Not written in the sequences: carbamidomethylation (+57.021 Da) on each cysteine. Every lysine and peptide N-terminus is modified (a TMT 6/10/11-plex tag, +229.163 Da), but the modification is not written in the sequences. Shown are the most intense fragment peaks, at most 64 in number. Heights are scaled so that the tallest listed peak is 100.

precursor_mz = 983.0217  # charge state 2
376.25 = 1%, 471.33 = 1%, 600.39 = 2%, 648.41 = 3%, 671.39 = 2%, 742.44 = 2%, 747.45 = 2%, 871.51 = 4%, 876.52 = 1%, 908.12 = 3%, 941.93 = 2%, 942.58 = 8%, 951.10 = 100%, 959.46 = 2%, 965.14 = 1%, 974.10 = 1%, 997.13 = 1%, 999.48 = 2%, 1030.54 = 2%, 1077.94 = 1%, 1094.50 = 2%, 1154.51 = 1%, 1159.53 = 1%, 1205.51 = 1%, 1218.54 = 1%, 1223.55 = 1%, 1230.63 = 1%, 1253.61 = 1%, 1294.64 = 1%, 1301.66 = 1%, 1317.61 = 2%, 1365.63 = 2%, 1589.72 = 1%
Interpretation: LQEAAEAM[Oxidation]EVSNAK
Confidence: almost certain, 99%
Elemental formula: C77[13C]8H143N19[15N]2O29S
Calculated mass: 1964.0290 Da
Precursor mass error: -0.1 ppm
Bond coverage: 10 of 13
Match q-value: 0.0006
Organism: Mus musculus
Order taken from the database: L1-Q2, S11-A13
Explained peaks:
376.25: y1
648.41: y4
747.45: y5
876.52: y6
471.33: b2
600.39: b3
671.39: b4
742.44: b5
871.51: b6
942.58: b7
1218.54: b9
1317.61: b10

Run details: Source species: Mus musculus. The proteins had been digested by trypsin. The spectra come from Orbitrap Fusion Lumos, and fragmentation was by CID. The fragment scans are low resolution (about ±0.5 m/z).